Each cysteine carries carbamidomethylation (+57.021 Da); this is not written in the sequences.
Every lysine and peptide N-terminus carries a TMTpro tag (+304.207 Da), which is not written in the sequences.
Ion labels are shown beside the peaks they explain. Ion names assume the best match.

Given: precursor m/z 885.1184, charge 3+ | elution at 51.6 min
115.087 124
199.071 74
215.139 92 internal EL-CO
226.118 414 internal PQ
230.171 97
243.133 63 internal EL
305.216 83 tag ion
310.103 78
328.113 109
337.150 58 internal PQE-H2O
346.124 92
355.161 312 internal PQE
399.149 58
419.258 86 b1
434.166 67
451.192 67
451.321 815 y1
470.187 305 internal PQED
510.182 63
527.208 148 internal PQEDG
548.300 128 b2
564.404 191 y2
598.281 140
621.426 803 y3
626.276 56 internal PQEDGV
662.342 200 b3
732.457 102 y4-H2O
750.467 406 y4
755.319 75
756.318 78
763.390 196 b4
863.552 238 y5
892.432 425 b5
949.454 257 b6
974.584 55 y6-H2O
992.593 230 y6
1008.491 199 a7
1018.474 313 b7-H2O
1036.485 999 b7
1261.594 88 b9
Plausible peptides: {"NENTEGSPQEDGVELEGLK": "confident, 99%"}
Chemical formula: C99[13C]14H183N25[15N]4O43
Error: -1.6 ppm
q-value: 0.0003
Protein match: DNA topoisomerase 2-alpha (TOP2A, P11388)
Protein's organism: Homo sapiens

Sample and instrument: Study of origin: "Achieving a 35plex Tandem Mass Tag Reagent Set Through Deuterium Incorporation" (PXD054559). Biological source: Homo sapiens. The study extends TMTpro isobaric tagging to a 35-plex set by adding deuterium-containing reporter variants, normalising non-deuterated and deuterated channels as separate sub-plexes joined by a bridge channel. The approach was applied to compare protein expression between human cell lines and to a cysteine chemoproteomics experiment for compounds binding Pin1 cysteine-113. Cell lysis in 8 M urea/EPPS, reduction (TCEP), alkylation (iodoacetamide), chloroform-methanol precipitation, Lys-C/trypsin digestion, TMTpro/TMTproD labelling with bridge channel, pooling, Sep-Pak desalting; Orbitrap Exploris 480 / Eclipse LC-MS/MS. Recorded for this sample: material: cells. Protease: trypsin. Peptide fragmentation: HCD.